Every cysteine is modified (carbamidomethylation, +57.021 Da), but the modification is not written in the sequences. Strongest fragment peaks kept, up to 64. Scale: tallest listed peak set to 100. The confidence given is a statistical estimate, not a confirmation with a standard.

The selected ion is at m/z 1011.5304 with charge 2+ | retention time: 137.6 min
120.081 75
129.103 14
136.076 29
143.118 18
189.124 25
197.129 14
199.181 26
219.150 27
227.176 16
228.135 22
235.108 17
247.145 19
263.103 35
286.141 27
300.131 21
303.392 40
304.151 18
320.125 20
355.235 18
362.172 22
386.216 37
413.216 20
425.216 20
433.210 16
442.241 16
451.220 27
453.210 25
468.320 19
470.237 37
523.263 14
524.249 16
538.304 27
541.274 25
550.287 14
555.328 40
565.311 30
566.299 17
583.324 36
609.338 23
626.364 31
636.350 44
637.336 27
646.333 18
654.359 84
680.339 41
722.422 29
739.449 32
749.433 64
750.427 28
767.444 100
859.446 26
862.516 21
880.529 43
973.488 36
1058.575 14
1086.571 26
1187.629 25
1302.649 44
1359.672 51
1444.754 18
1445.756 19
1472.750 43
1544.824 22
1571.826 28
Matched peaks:
120.081	imm F
136.076	imm Y
189.124	y2
286.141	y3-H2O
304.151	y3
320.125	int. FDG
362.172	int. TPY
386.216	b4
433.210	y4-H2O
451.220	y4
550.287	y5
646.333	b6
680.339	b14²⁺
859.446	b9
973.488	b10
1058.575	a11
1086.571	b11
1187.629	b12
1302.649	b13
1359.672	b14
1444.754	a15
1445.756	a15 13C
1472.750	b15
1571.826	b16
Top hit: RGATPYGGVNLTDGIVFDGL (90%)
Formula: C90H140N24O29; Calculated mass: 2021.0218 Da; Bonds covered: 12 of 19; Protein match: Acetyl-CoA acetyltransferase 1, isoform A (Acat1, Q9W3N9); Taxon: Drosophila melanogaster; Neutral mass: 2021.046 Da; Stretches of unproven order: R1-T4, P5-Y6, G7-V9, G19-L20

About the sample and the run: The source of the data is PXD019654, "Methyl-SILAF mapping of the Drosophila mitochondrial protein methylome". Sample species: Drosophila melanogaster. Digestion enzyme: trypsin. The technique used to fragment the peptides was HCD.